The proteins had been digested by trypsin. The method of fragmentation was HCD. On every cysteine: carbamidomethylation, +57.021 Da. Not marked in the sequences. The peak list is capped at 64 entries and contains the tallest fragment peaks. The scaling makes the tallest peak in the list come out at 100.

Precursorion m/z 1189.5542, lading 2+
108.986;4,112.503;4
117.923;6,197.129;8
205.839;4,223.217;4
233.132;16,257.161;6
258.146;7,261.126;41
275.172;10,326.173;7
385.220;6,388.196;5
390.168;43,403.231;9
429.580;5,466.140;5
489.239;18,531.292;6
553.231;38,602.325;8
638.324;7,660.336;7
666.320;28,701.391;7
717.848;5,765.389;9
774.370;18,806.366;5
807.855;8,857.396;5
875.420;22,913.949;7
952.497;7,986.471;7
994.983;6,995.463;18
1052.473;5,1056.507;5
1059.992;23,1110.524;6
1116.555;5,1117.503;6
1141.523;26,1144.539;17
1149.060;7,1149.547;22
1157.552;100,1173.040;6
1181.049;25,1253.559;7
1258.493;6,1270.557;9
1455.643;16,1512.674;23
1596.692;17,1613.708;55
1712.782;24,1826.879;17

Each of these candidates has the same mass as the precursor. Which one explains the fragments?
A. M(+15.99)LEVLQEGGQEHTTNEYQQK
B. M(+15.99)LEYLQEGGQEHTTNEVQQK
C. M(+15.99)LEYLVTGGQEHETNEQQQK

C, sequence M(+15.99)LEYLVTGGQEHETNEQQQK. Count of matched b and y ions: 8 for A, 9 for B and 19 for C.

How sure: 99%
Peak identities:
197.129  b2-CH4SO
233.132  a2
257.161  y2-H2O
258.146  y2-NH3
261.126  b2
275.172  y2
326.173  b3-CH4SO
385.220  y3-H2O
390.168  b3
403.231  y3
531.292  y4
553.231  b4
638.324  a5
660.336  y5
666.320  b5
701.391  b6-CH4SO
765.389  b6
774.370  y6
857.396  y7-H2O
875.420  y7
986.471  y8-H2O
994.983  y17^2+
1052.473  b18^2+
1141.523  y9
1157.552  parent-CH4SO^2+
1181.049  parent-NH3^2+
1253.559  y10-NH3
1270.557  y10
1455.643  y12
1512.674  y13
1596.692  y14-NH3
1613.708  y14
1712.782  y15